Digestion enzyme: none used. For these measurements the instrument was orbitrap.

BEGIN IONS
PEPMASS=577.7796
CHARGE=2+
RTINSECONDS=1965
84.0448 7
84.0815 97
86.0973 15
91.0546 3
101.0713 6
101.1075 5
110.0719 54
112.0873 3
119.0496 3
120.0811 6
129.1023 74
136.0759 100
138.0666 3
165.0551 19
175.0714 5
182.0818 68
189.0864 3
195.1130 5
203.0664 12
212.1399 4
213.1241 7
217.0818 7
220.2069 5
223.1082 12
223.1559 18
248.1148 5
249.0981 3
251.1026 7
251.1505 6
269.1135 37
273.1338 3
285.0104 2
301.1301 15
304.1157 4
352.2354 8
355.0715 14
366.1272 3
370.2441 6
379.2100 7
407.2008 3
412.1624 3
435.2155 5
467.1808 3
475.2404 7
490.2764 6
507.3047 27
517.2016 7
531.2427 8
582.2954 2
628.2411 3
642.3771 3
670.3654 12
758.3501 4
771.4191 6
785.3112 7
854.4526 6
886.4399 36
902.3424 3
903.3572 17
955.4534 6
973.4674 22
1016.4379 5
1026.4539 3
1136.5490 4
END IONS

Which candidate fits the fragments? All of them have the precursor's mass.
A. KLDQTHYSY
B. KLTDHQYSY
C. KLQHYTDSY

It's C: KLQHYTDSY.

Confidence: 99%
Matched peaks:
84.04	immonium Q-NH3
84.08	immonium K-NH3
86.10	immonium L/I
101.07	immonium Q
101.11	a1
110.07	immonium H
136.08	immonium Y
175.07	int(DS-CO)
182.08	y1
189.09	int(TD-CO)
203.07	int(DS)
217.08	int(TD)
251.10	y2-H2O
269.11	y2
273.13	int(HY-CO)
301.13	int(HY)
304.12	int(TDS)
352.24	b3-H2O
366.13	y3-H2O
370.24	b3
379.21	int(LQH)
435.22	b7-NH3(2+)
467.18	y4-H2O
490.28	b4-NH3
507.30	b4
517.20	int(HYTD)
642.38	a5
670.37	b5
771.42	b6
785.31	y6
886.44	b7
955.45	b8-H2O
973.47	b8
1026.45	y8